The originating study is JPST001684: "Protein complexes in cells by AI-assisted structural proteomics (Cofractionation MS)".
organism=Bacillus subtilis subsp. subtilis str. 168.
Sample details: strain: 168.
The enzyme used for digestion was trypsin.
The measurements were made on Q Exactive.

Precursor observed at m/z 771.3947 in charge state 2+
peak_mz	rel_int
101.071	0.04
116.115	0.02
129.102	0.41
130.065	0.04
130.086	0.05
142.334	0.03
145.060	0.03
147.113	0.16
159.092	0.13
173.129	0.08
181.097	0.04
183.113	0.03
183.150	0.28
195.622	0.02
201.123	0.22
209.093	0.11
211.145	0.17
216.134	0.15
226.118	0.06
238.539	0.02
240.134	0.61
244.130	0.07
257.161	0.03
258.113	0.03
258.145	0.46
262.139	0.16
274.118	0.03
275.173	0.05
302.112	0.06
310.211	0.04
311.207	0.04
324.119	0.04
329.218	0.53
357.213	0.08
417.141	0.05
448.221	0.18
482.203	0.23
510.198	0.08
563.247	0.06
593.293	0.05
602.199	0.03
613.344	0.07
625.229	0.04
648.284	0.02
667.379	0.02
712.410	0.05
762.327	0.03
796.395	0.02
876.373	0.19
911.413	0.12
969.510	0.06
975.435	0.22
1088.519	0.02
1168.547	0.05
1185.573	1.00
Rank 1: ISGVPIVNNEEDQK (confidence 99%)
Formula: C65H108N18O25
Calculated monoisotopic mass: 1540.7733 Da
Mass error: +1.0 ppm
Matched intensity: 72%
Bond coverage: 10 of 13
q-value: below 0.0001
Assigned peaks: 101.07 (Q immonium), 129.10 (y1-18), 130.09 (y1-17), 145.06 (internal SG), 147.11 (y1), 173.13 (a2), 183.11 (b2-18), 183.15 (internal PI-28), 201.12 (b2), 211.15 (internal PI), 226.12 (internal SGV-18), 240.13 (b3-18), 244.13 (internal SGV), 257.16 (y2-18), 258.15 (b3), 275.17 (y2), 310.21 (internal VPI), 329.22 (a4), 357.21 (b4), 593.29 (y10^2), 648.28 (y5), 762.33 (y6), 876.37 (y7), 975.44 (y8), 1088.52 (y9), 1168.55 (y10-17), 1185.57 (y10)